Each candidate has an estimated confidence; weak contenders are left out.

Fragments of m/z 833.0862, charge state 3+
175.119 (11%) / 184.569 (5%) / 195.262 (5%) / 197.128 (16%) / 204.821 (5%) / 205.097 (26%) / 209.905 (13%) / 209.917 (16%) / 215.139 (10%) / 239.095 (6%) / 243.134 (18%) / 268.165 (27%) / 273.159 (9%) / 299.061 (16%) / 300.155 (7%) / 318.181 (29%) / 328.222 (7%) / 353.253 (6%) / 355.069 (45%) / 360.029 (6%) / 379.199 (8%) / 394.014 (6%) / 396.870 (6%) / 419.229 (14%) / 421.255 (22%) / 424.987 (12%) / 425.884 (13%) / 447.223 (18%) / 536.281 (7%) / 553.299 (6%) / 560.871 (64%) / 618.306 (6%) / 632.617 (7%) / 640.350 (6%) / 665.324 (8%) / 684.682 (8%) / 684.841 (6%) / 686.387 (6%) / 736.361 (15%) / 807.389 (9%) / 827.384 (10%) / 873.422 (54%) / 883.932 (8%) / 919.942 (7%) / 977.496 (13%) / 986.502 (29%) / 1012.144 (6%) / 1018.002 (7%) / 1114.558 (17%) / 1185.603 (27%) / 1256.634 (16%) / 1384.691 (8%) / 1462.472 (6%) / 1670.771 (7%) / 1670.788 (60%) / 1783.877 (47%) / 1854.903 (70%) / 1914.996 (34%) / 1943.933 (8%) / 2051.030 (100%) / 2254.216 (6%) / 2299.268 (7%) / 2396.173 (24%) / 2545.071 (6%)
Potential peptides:
1) FGLEPVALGDNQAAQLHAEDVFR: near certain, 99%
Mods: none
Elemental formula: C111H169N31O35
Cleavages seen: 19 of 22
Source protein: SCP domain-containing protein (NVIE_024460, A0A060HTA5)
Protein positions: 21-43
Measured neutral mass: 2496.237 Da
Order not shown by the fragments: F1-G2, D10-N11, V21-F22
Ion assignments:
175.119 (11%) y1 / 184.569 (5%) ? / 195.262 (5%) ? / 197.128 (16%) internal PV / 204.821 (5%) ? / 205.097 (26%) b2 / 209.905 (13%) ? / 209.917 (16%) ? / 215.139 (10%) internal LE-CO / 239.095 (6%) ? / 243.134 (18%) internal LE / 268.165 (27%) internal PVA / 273.159 (9%) ? / 299.061 (16%) ? / 300.155 (7%) internal GLE / 318.181 (29%) b3 / 328.222 (7%) ? / 353.253 (6%) ? / 355.069 (45%) ? / 360.029 (6%) ? / 379.199 (8%) ? / 394.014 (6%) ? / 396.870 (6%) ? / 419.229 (14%) a4 / 421.255 (22%) y3 / 424.987 (12%) ? / 425.884 (13%) ? / 447.223 (18%) b4 / 536.281 (7%) y4 / 553.299 (6%) internal PVALGD / 560.871 (64%) ? / 618.306 (6%) ? / 632.617 (7%) ? / 640.350 (6%) ? / 665.324 (8%) y5 / 684.682 (8%) ? / 684.841 (6%) ? / 686.387 (6%) ? / 736.361 (15%) y6 / 807.389 (9%) y14++ / 827.384 (10%) y15-NH3++ / 873.422 (54%) y7 / 883.932 (8%) y16-NH3++ / 919.942 (7%) ? / 977.496 (13%) y18++ / 986.502 (29%) y8 / 1012.144 (6%) ? / 1018.002 (7%) ? / 1114.558 (17%) y9 / 1185.603 (27%) y10 / 1256.634 (16%) y11 / 1384.691 (8%) y12 / 1462.472 (6%) ? / 1670.771 (7%) ? / 1670.788 (60%) y15 / 1783.877 (47%) y16 / 1854.903 (70%) y17 / 1914.996 (34%) ? / 1943.933 (8%) ? / 2051.030 (100%) y19 / 2254.216 (6%) ? / 2299.268 (7%) ? / 2396.173 (24%) ? / 2545.071 (6%) ?

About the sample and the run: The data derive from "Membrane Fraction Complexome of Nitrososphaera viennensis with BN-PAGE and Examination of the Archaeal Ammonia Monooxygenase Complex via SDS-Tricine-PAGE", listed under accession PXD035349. This one is from Nitrososphaera viennensis EN76. Protease used: trypsin. Run on Q Exactive HF. Note that fragments of known charge are reported as if singly charged.